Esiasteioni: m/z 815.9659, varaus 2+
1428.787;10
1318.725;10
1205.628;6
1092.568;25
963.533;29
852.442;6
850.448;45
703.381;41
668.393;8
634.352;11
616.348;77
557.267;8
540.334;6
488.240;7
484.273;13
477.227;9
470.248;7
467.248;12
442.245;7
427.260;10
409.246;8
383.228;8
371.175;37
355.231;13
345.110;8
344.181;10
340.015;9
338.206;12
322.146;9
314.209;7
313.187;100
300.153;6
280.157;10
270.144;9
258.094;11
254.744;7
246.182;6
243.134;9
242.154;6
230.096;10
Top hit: AIQLLELFSPC[+57.0215]LVK (confident)
Modifications: carbamidomethylation on C11 | Precursor error: +0.5 ppm | Share of listed intensity explained: 65% | Bond coverage: 7 of 13 | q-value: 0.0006 | Protein: Protein MNE1 (MNE1, P24720) | Position in protein: 255-268 | Species: Saccharomyces cerevisiae
Marked peaks: 246.182 (y2); 616.348 (y5); 703.381 (y6); 850.448 (y7); 963.533 (y8); 1092.568 (y9); 313.187 (b3); 668.393 (b6); 1428.787 (y12-H2O); 409.246 (b4-NH3); 243.134 (internal LE); 355.231 (internal IQL); 371.175 (internal PC[+57.0215]L); 484.273 (internal QLLE)

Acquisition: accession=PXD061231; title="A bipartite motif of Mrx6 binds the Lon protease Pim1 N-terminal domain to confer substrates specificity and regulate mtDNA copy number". The sample under study is from Saccharomyces cerevisiae. Sample details: material: mitochondria. enzyme=trypsin. MS/MS acquired on impact II. Charge deconvolution was applied to those fragments whose charge was readable.